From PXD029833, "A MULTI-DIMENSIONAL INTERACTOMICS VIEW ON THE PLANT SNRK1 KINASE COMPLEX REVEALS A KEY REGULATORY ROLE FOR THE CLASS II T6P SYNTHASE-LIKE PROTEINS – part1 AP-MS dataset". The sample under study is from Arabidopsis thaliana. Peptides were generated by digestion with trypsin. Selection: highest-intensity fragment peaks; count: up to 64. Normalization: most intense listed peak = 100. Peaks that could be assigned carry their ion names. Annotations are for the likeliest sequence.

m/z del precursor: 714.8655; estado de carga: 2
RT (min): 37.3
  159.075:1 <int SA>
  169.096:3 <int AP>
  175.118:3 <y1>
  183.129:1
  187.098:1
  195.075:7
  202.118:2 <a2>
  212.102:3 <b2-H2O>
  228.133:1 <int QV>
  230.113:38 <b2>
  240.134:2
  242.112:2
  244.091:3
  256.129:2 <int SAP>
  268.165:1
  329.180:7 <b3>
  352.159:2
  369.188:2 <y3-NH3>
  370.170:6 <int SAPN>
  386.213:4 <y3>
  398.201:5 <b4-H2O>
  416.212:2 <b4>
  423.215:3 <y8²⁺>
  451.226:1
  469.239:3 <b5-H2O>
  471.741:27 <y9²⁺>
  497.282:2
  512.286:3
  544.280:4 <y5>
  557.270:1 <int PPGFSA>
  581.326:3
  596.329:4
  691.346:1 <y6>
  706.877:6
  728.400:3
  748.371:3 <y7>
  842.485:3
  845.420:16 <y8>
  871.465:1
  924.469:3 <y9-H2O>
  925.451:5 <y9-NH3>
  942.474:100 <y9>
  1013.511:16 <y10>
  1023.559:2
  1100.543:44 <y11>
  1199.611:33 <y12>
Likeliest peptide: TQVSAPPGFSAPNR - 0.99
Modified residues: none; Molecular formula: C62H97N19O20; Precursor error: +0.5 ppm; Neutral mass: 1427.716 Da; Order taken from the database: T1-Q2, S10-A11, P12-N13